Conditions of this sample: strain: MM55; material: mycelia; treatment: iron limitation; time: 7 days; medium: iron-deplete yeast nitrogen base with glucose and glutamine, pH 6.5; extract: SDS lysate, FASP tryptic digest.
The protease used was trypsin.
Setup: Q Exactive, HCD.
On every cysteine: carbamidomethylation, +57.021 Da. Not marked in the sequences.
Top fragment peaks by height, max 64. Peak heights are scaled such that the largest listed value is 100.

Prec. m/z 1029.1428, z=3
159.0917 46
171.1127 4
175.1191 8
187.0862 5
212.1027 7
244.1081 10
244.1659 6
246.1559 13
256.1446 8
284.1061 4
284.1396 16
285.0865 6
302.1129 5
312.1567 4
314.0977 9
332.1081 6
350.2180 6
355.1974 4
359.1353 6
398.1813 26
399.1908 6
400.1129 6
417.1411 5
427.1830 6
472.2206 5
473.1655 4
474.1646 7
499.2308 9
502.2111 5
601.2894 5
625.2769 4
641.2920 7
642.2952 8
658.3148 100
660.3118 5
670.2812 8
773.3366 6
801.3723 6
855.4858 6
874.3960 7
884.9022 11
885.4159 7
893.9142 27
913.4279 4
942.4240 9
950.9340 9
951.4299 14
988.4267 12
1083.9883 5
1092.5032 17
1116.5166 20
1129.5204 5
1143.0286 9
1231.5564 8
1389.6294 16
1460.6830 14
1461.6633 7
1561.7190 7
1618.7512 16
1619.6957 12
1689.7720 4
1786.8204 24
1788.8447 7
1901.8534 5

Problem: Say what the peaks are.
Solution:
y1 +R	175.1191
y2 +A	246.1559
y5 +PEE	601.2894
y6 +G	658.3148
y7 +D	773.3366
y8 +T	874.3960
y9 +N	988.4267
y10 +K	1116.5166
y11 +D	1231.5564
y13 +GT	1389.6294
y14 +A	1460.6830
y15 +T	1561.7190
y16 +G	1618.7512
y17 +A	1689.7720
y18 +P	1786.8204
y18++	893.9142
y19++ +N	950.9340
y21++ +PW	1092.5032
y22++ +T	1143.0286
b2 +LG	171.1127
b4 +WD	472.2206
b7 +DTI	801.3723
y4-NH3++	244.1081
y6-NH3	641.2920
y18-H2O++	884.9022
y19-NH3++	942.4240
y21-NH3++	1083.9883
b6-H2O	670.2812
internal NP	212.1027
internal PW-CO	256.1446
internal PW	284.1396
internal WD	302.1129
internal DDT-H2O	314.0977
internal DDT	332.1081
internal GWD	359.1353
internal PWN	398.1813
internal WDD	417.1411
internal PEEA	427.1830
internal GWDD	474.1646
internal TPWN	499.2308
imm(W)	159.0917
y19++ M+1	951.4299

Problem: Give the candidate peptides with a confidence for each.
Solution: LGWDDTITPWNPAGTAGTDKNTDGPEEAR - 0.99

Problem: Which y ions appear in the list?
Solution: y1, y2, y5, y6, y7, y8, y9, y10, y11, y13, y14, y15, y16, y17, y18, y19, y21 and y22.

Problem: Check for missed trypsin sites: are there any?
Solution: It contains 1, located after K20.

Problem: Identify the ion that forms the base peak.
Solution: m/z 658.3148 corresponds to y6, i.e. the last 6 residues (GPEEAR), charge 1+.

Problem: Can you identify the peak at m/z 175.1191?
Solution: m/z 175.1191 is identified as y1, representing the last residue (R), charge 1+.